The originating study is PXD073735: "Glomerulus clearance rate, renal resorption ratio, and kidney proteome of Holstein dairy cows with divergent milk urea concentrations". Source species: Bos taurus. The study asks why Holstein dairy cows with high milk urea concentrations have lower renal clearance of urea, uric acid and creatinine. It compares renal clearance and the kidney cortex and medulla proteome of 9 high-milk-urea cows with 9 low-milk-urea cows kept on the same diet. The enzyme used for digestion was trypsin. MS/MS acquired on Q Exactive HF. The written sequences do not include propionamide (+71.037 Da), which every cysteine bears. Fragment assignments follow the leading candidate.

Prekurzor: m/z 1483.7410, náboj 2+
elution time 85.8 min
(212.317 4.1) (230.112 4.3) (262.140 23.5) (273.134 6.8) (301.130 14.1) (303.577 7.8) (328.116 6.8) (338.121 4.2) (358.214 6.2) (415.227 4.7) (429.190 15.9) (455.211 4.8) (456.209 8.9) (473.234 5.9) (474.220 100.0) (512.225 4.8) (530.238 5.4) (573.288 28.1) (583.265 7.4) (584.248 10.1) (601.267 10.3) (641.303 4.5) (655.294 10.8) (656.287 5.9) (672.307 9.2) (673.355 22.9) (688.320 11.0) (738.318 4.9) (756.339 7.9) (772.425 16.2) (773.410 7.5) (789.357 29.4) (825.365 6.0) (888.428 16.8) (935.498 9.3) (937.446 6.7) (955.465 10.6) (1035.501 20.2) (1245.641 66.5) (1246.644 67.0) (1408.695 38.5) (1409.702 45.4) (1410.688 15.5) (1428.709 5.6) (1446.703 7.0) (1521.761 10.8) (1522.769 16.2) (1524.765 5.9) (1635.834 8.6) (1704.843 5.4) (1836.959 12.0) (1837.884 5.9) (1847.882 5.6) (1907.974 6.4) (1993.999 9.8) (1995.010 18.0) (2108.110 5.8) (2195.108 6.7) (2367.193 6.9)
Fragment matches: y2 +DK at 262.140 | y4 +PD at 474.220 | y5 +V at 573.288 | y6 +D at 688.320 | y7 +T at 789.357 | y8 +V at 888.428 | y9 +F at 1035.501 | y11 +PI at 1245.641 | y12 +Y at 1408.695 | y13 +I at 1521.761 | y18 at 1993.999 | b2 +NW at 301.130 | b3 +Q at 429.190 | b4 +T at 530.238 | b5 +A at 601.267 | b6 +A at 672.307 | y4-H2O at 456.209 | b4-H2O at 512.225 | b5-H2O at 583.265 | b5-NH3 at 584.248 | b6-NH3 at 655.294 | b7-NH3 at 756.339 | b9-H2O at 955.465 | b16-NH3 at 1704.843 | a2 at 273.134 | internal QT at 230.112 | internal PDD at 328.116 | internal PIF at 358.214 | internal PIFVTD at 673.355 | y11 iso1 at 1246.644 | y12 iso1 at 1409.702 | y13 iso1 at 1522.769 | y18 iso1 at 1995.010
Shortlist:
1) NWQTAATSLSASNLIYPIFVTDVPDDK - 99%
Mods: none | Elemental formula: C134H204N32O44 | Calculated monoisotopic mass: 2965.4709 Da | Precursor error: -1.2 ppm | Bonds covered: 16 of 26 | From protein: Delta-aminolevulinic acid dehydratase (ALAD, Q58DK5) | Residues: 18-44 | Organism: Bos taurus | Measured neutral mass: 2965.467 Da | Order not shown by the fragments: N1-W2, T7-L9, S10-L14, P17-I18, P24-D25, D26-K27